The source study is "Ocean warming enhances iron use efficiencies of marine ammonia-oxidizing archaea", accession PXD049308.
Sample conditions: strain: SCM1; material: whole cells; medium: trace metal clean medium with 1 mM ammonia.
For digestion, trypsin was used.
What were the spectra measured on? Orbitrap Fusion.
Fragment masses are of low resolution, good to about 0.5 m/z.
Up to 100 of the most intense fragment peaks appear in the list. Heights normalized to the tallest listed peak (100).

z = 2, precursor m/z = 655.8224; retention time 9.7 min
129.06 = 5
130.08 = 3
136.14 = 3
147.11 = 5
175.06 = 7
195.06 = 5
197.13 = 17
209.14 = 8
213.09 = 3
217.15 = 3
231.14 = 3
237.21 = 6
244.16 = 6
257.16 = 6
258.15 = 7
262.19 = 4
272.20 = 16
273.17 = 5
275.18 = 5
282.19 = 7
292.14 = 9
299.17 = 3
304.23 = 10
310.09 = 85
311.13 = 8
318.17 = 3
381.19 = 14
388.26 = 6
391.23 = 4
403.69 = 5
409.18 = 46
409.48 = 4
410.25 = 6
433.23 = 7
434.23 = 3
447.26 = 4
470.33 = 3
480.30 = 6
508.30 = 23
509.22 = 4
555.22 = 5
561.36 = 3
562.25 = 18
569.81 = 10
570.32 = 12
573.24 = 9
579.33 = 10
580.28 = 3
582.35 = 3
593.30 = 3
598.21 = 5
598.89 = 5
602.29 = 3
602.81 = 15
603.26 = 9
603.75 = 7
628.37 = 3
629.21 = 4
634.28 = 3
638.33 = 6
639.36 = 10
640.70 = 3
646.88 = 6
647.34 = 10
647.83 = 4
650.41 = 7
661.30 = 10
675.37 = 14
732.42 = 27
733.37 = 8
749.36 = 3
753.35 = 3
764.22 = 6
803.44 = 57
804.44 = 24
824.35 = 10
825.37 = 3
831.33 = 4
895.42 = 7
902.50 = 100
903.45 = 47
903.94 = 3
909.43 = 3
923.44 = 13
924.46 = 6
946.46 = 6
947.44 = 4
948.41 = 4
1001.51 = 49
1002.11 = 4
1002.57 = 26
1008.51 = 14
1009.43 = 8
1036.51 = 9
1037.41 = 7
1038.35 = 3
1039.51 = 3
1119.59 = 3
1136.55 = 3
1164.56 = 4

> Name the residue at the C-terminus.
Arginine (R)

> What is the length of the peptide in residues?
12 amino acid residues.

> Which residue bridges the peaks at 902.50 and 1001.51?
The spacing of 99.01 matches valine (V), whose residue mass is 99.07.

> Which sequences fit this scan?
DGHVVAAVEEER
Estimated confidence: confident, 99%

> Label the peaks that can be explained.
y1	175.06
a3	282.19
b3-18	292.14
y2	304.23
b3	310.09
a4	381.19
b4-18	391.23
b4	409.18
y3	433.23
a5	480.30
b5	508.30
b5 iso1	509.22
b6-18	561.36
y4	562.25
y10^2	569.81
b6	579.33
b6 iso1	580.28
b7	650.41
y5	661.30
y6	732.42
y6 iso1	733.37
b8	749.36
y7	803.44
y7 iso1	804.44
y8	902.50
y8 iso1	903.45
y9	1001.51
b11	1136.55

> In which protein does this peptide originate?
Carbamoyltransferase (Nmar_0127, A9A1Q6), residues 20 to 31.